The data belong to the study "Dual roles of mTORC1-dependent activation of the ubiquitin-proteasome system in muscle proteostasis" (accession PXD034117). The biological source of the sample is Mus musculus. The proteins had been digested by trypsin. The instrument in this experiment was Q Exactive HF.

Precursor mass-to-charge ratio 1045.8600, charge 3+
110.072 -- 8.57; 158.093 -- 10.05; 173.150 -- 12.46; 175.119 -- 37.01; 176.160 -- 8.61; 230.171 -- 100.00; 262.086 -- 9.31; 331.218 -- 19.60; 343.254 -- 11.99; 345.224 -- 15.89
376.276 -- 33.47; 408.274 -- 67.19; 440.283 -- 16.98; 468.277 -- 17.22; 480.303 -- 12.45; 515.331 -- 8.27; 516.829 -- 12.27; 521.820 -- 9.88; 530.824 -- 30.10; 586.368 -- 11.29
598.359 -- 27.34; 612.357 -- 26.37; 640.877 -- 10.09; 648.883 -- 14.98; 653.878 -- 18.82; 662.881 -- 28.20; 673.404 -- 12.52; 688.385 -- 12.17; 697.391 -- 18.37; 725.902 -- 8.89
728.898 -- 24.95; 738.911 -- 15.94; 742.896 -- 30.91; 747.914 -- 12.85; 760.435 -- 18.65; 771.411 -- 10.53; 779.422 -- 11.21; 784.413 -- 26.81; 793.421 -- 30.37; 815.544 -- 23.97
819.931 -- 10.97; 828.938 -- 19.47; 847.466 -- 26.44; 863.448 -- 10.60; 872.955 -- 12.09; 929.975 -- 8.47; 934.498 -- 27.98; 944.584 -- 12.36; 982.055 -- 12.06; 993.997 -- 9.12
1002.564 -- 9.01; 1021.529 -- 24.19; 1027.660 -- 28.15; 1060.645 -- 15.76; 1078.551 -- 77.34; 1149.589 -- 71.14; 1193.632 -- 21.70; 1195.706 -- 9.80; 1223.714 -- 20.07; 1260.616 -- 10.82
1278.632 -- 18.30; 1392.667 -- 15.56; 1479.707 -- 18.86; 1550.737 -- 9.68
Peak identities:
y1-NH3	158.093
y1	175.119
intact tag	230.171
internal TC(+57.02)	262.086
b1	343.254
y3	345.224
b3^2	408.274
b5^2	480.303
y5	515.331
b6-H2O^2	521.820
b6^2	530.824
y6	586.368
b7^2	612.357
b8-H2O^2	653.878
b8^2	662.881
y7	673.404
b9^2	742.896
y8	760.435
b10-H2O^2	784.413
b10^2	793.421
b3	815.544
b11-H2O^2	819.931
b11^2	828.938
y9	847.466
b12-H2O^2	863.448
y10	934.498
b14^2	993.997
y11	1021.529
b6	1060.645
y12	1078.551
y13	1149.589
a7	1195.706
b7	1223.714
y14-H2O	1260.616
y14	1278.632
y15	1392.667
y16	1479.707
y17	1550.737
Potential peptides:
- (+229.16)-LK(+229.16)DSGTYTC(+57.02)TASNEAGSSSSSAAVAVR, probability 0.99
PTMs: a TMT 6/10/11-plex tag on the N-terminus, a TMT 6/10/11-plex tag on K2 and carbamidomethylation on C9; Elemental formula: C123[13C]8H217N35[15N]2O49S; Theoretical neutral mass: 3134.5556 Da; Cleavages seen: 22 of 26; Protein: Titin (Ttn, A2ASS6); Protein positions: 4596-4622; Precursor neutral mass: 3134.558 Da; Order not shown by the fragments: K2-D3, S4-G5, A23-V24, A25-V26